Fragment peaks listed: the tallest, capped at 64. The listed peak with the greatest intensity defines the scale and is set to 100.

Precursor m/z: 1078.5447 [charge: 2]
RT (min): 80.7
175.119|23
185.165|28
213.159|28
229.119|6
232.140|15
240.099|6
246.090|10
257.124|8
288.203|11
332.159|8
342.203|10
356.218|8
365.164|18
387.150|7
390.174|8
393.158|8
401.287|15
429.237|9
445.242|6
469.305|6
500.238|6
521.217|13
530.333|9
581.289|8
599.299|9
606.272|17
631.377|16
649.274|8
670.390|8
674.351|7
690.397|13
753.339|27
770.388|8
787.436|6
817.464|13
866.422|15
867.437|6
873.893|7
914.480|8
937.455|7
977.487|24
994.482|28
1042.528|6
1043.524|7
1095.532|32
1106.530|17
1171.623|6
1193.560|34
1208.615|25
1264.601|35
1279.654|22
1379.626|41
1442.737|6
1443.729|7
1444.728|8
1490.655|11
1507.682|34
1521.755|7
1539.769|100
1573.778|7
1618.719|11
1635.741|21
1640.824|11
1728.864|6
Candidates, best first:
* LVESSTPYALTGAIFSQDEK (prob. 99%)
PTMs: none
Molecular formula: C96H150N22O34
Precursor error: +3.0 ppm
Backbone bonds with an ion: 13 of 19
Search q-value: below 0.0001
From protein: Multifunctional fusion protein (A0A7M7LJ07)
Position in protein: 473-492
Fragment ions:
175.119|23 ?
185.165|28 a2
213.159|28 b2
229.119|6 internal-VE
232.140|15 ?
240.099|6 ?
246.090|10 ?
257.124|8 ?
288.203|11 ?
332.159|8 internal-PYA
342.203|10 b3
356.218|8 ?
365.164|18 ?
387.150|7 ?
390.174|8 ?
393.158|8 ?
401.287|15 ?
429.237|9 b4
445.242|6 internal-PYAL
469.305|6 ?
500.238|6 ?
521.217|13 ?
530.333|9 ?
581.289|8 ?
599.299|9 b6-H2O
606.272|17 y5
631.377|16 ?
649.274|8 ?
670.390|8 ?
674.351|7 ?
690.397|13 ?
753.339|27 y6
770.388|8 y14(2+)
787.436|6 ?
817.464|13 ?
866.422|15 y7
867.437|6 ?
873.893|7 ?
914.480|8 ?
937.455|7 y8
977.487|24 ?
994.482|28 y9
1042.528|6 ?
1043.524|7 ?
1095.532|32 y10
1106.530|17 ?
1171.623|6 ?
1193.560|34 ?
1208.615|25 y11
1264.601|35 ?
1279.654|22 y12
1379.626|41 ?
1442.737|6 ?
1443.729|7 ?
1444.728|8 ?
1490.655|11 ?
1507.682|34 ?
1521.755|7 y14-H2O
1539.769|100 y14
1573.778|7 ?
1618.719|11 ?
1635.741|21 ?
1640.824|11 y15
1728.864|6 ?
Likely also present: MGGFQQQDASEC(cam)WTELIR, charge 2, m/z 1078.48; its peaks: y1 175.119, b3 246.090, y2 288.203, b4 393.158, y3 401.287, b5 521.217, y4 530.333, y5 631.377, b6 649.274, y7 977.487, y8 1106.530, y9 1193.560, y10 1264.601, y11 1379.626, y12 1507.682, y13 1635.741

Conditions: The sample is from Nasonia vitripennis. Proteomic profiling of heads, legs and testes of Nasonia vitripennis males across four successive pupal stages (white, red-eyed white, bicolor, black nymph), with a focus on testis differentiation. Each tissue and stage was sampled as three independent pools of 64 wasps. Digestion protease: trypsin. Note that the instrument was Q Exactive HF.